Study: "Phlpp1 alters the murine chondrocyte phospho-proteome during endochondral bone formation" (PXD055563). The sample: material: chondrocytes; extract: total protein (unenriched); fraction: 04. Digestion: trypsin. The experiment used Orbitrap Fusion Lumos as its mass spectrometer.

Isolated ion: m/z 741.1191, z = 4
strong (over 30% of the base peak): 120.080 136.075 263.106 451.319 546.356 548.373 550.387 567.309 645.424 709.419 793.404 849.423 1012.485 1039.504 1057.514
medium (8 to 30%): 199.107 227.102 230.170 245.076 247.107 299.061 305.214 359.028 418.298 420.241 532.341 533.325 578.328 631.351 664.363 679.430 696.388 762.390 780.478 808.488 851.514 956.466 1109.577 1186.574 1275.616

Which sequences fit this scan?
(+304.21)-DFPEYTFAIADEEDYATEVK(+304.21)
Posterior probability: 99%

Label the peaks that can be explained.
120.080 -> F immonium | 136.075 -> Y immonium | 199.107 -> internal-PE-CO | 227.102 -> internal-PE | 245.076 -> internal-DE | 305.214 -> cleaved tag | 420.241 -> b1 | 451.319 -> y1 | 550.387 -> y2 | 567.309 -> b2 | 664.363 -> b3 | 679.430 -> y3 | 780.478 -> y4 | 793.404 -> b4 | 851.514 -> y5 | 956.466 -> b5 | 1039.504 -> b6-H2O | 1057.514 -> b6 | 1186.574 -> b7-H2O | 1275.616 -> b8
Probable co-eluting peptide: (+304.21)-LQYVEDGVYSMQVASAR (3+, m/z 740.71): 546.356 -> b2 | 631.351 -> y6 | 709.419 -> b3 | 762.390 -> y7 | 808.488 -> b4 | 849.423 -> y8 | 1012.485 -> y9 | 1109.577 -> b7